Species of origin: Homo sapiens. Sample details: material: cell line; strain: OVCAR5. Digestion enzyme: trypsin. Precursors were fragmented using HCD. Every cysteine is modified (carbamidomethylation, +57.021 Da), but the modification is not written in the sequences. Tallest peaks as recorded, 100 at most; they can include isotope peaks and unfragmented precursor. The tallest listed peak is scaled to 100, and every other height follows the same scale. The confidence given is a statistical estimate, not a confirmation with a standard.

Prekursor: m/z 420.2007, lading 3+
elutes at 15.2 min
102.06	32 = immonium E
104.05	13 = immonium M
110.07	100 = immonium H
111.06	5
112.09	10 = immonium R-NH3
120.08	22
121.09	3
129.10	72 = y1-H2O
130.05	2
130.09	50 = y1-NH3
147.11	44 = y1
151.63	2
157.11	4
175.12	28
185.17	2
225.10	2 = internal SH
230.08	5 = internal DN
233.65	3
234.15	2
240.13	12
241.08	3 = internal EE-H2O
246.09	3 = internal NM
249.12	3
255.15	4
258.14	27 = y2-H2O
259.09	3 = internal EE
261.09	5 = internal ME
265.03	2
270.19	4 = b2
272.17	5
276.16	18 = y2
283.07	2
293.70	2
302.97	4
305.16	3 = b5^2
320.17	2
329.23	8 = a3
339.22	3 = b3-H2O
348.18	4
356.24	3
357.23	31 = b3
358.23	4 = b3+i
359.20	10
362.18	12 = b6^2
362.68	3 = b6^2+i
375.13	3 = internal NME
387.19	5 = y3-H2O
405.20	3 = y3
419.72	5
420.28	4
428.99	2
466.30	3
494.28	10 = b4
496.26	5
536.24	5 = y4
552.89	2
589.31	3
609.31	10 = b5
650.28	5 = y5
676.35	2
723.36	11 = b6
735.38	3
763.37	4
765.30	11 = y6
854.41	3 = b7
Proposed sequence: RLSHDNMEEK (99%)
Modifications: none
Calculated mass: 1257.5772 Da
Precursor error: +2.4 ppm
Explained intensity: 76%
Cleavages seen: 8 of 9
From protein: Serine/threonine-protein phosphatase 1 regulatory subunit 10 (PPP1R10, Q96QC0)
Protein positions: 449-458
Measured neutral mass: 1257.580 Da
Order not shown by the fragments: R1-L2